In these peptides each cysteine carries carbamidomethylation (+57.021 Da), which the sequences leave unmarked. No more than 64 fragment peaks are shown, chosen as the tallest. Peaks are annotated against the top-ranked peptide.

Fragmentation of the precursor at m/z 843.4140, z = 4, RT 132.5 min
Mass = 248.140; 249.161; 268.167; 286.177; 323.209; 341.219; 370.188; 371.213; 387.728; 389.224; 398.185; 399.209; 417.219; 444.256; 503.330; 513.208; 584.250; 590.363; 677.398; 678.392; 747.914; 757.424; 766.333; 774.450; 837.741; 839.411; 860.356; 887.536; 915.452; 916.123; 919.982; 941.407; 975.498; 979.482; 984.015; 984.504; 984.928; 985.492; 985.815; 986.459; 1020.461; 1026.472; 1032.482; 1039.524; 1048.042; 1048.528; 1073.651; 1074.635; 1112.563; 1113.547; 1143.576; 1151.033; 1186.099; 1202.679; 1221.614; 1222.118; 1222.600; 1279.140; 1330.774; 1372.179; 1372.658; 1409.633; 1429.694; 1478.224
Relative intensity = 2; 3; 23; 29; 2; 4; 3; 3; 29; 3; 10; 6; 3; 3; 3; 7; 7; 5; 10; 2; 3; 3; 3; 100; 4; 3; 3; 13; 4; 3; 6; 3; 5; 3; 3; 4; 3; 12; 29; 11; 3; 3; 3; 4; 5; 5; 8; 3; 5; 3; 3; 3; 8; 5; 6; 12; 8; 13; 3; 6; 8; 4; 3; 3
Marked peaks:
- 268.167: b3-18
- 286.177: b3
- 387.728: y7^2
- 389.224: a4
- 398.185: internal PNW
- 399.209: b4-18
- 417.219: b4
- 503.330: y4
- 513.208: internal PNWN[Deamidated]
- 584.250: internal PNWN[Deamidated]A
- 590.363: y5
- 677.398: y6
- 757.424: y7-17
- 774.450: y7
- 887.536: y8
- 919.982: y16^2
- 975.498: y17-17^2
- 984.015: y17^2
- 985.492: y25^3
- 1039.524: y18-17^2
- 1048.042: y18^2
- 1112.563: y19^2
- 1186.099: y20^2
- 1202.679: y11
- 1221.614: y21^2
- 1222.118: y21^2+i
- 1279.140: y22^2
- 1330.774: y12
- 1372.179: y23^2
Interpretation: VVSMPNWN[Deamidated]AFEQQSEEYKESVIPSSVTKR
Certainty: 85%
Other contenders: VVSMPN[Deamidated]WNAFEQQSEEYKESVIPSSVTKR [5%]
Same sequence; the site is what is uncertain.
Theoretical neutral mass: 3369.6187 Da | Mass error: +2.4 ppm | Matched intensity: 69% | Bond coverage: 17 of 28 | Protein match: Transketolase (tkt, P66962) | Species: Staphylococcus aureus | Precursor neutral mass: 3369.627 Da | Order not shown by the fragments: V1-S3, P5-N6, S14-Y17, E19-V21, V26-R29

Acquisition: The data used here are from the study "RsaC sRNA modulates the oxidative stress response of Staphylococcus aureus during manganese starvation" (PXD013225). This one is from Staphylococcus aureus. Sample conditions: material: cytoplasmic proteins; method: label-free nanoLC-MS/MS. Cleavage enzyme: trypsin.